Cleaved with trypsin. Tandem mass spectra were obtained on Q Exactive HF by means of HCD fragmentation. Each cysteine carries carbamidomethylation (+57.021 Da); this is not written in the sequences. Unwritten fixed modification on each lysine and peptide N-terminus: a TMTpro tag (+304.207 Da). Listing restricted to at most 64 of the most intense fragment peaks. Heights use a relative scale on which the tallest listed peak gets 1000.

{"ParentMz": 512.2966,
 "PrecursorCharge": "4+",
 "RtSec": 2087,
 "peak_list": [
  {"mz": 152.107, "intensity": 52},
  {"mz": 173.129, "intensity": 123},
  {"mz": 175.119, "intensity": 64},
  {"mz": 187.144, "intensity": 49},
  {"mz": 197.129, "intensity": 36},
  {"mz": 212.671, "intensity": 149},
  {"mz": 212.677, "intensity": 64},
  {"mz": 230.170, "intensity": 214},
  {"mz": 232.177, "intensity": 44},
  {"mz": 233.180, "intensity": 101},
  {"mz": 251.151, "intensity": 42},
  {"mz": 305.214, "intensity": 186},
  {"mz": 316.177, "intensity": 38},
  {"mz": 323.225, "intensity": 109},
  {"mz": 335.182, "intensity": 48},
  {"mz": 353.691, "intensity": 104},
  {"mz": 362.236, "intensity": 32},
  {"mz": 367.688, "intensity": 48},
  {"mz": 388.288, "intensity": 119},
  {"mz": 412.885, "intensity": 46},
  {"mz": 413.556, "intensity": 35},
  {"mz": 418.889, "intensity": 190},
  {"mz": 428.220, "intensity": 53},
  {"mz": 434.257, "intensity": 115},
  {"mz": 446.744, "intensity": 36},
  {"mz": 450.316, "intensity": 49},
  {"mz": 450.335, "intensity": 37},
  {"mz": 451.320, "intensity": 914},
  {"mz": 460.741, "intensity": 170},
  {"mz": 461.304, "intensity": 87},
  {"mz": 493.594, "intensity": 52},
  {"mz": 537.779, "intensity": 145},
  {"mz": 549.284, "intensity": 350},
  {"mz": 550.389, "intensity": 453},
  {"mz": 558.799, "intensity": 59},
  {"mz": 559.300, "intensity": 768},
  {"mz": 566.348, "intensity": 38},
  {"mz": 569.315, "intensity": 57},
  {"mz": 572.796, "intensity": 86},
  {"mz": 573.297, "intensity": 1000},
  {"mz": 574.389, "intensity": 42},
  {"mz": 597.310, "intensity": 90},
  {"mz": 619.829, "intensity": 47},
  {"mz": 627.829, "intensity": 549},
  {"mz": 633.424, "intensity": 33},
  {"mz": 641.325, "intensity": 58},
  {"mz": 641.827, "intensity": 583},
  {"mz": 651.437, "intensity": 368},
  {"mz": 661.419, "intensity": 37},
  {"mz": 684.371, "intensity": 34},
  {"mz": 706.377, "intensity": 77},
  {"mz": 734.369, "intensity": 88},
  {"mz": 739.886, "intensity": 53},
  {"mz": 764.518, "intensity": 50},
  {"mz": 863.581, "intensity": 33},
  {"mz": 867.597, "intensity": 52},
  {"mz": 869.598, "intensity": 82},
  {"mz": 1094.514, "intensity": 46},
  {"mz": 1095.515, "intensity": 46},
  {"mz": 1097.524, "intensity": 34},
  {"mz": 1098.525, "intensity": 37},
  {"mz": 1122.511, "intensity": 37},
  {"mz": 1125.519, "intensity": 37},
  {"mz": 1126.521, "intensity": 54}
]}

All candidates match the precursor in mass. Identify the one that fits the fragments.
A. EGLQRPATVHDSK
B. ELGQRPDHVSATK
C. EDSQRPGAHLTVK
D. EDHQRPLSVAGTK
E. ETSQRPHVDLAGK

C; EDSQRPGAHLTVK. How many b and y ions does each candidate match? 2 for A, 2 for B, 11 for C, 3 for D and 2 for E.

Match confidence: high, 99%
Ions assigned: int. HL 251.15, cleaved tag 305.21, b9+++ 428.22, b1 434.26, y1 451.32, b5++ 460.74, b7++ 537.78, b2 549.28, y2 550.39, b8++ 573.30, y3-H2O 633.42, b9++ 641.83, y3 651.44, b11-H2O++ 739.89, y4 764.52